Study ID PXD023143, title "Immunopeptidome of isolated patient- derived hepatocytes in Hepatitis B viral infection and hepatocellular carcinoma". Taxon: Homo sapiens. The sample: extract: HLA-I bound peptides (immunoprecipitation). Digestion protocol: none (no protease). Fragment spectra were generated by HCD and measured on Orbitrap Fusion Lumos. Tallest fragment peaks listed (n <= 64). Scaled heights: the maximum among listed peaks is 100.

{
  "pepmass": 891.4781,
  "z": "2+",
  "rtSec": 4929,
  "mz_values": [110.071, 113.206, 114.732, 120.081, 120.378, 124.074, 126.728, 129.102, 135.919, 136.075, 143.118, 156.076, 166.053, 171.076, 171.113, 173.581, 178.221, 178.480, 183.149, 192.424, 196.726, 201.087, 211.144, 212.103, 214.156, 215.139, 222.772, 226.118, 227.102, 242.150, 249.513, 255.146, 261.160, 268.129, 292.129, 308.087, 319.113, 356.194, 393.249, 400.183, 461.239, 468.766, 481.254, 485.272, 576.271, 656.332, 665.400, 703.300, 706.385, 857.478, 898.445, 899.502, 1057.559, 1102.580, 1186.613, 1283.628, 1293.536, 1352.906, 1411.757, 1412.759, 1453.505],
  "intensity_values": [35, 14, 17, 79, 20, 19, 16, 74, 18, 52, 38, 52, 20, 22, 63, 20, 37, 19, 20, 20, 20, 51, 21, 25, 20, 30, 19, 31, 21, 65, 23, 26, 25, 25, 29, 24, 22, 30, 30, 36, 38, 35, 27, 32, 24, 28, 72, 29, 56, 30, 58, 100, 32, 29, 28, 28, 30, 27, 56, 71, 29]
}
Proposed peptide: GLAEPSTNISFPLVTVH
How sure: very high
Modifications: none
Calculated monoisotopic mass: 1780.9359 Da
Error: +3.2 ppm
Cleavages seen: 9 of 16
Protein: Leucine-rich PPR motif-containing protein, mitochondrial (LRPPRC, P42704)
Protein positions: 816-832
Observed mass: 1780.942 Da
Matched peaks: {"y1": 156.076, "y2": 255.146, "y3": 356.194, "y6": 665.400, "y8": 899.502, "y13": 1411.757, "y13^2": 706.385, "b2": 171.113, "b3": 242.150, "b7": 656.332, "a2": 143.118, "a3": 214.156, "int. PSTN": 400.183, "imm(H)": 110.071, "imm(F)": 120.081, "y13 iso1": 1412.759}